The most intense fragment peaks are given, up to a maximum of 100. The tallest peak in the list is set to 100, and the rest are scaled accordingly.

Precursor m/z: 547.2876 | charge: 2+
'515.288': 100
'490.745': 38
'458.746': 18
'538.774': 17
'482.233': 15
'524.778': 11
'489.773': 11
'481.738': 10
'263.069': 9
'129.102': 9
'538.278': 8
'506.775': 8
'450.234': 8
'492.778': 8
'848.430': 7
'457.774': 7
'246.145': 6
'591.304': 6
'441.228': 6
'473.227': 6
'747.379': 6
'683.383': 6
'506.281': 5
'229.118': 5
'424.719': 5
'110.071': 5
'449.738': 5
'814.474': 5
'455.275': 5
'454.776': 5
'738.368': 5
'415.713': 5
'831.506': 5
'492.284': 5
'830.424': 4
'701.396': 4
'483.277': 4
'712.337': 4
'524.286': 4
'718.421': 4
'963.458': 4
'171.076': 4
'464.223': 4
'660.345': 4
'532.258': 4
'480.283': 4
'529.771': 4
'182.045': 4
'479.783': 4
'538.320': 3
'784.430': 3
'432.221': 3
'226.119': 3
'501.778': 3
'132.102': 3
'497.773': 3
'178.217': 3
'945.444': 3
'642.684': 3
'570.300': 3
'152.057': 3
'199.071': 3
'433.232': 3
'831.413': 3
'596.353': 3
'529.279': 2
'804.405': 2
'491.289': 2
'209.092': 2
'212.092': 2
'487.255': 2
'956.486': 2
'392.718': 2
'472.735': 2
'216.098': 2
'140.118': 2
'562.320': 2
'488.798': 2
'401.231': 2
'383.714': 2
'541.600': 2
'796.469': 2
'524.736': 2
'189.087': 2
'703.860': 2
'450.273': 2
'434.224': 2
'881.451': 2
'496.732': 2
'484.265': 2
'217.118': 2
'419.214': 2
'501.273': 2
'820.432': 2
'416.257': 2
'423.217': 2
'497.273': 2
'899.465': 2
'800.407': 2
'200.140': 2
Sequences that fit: {"DM(+15.99)LRKSTNL": "50%", "DM(+15.99)IRKSTNL": "50%"}
Leucine and isoleucine cannot be told apart here.
Neutral mass: 1092.561 Da
Peak annotations, taking the likeliest candidate: 132.102 = y1, 199.071 = b2-CH4SO, 229.118 = y2-NH3, 246.145 = y2, 263.069 = b2, 415.713 = b7-H2O^2, 416.257 = y7^2, 424.719 = b7^2, 434.224 = y4, 457.774 = y8-CH4SO^2, 472.735 = b8-H2O^2, 473.227 = b8-NH3^2, 481.738 = b8^2, 489.773 = y8^2, 515.288 = prec-CH4SO^2, 532.258 = b4, 538.278 = prec-H2O^2, 538.774 = prec-NH3^2, 562.320 = y5, 596.353 = b5-CH4SO, 660.345 = b5, 683.383 = b6-CH4SO, 701.396 = y6-NH3, 718.421 = y6, 747.379 = b6, 784.430 = b7-CH4SO, 814.474 = y7-NH3, 820.432 = a7, 830.424 = b7-H2O, 831.506 = y7, 848.430 = b7, 945.444 = b8-NH3

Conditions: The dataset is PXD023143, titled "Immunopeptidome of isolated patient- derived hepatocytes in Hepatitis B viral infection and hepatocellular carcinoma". The specimen is from Homo sapiens. Sample details: extract: HLA-I bound peptides (immunoprecipitation). Digestion: none; peptides measured without protease treatment. Fragmentation: HCD; instrument: Orbitrap Fusion Lumos.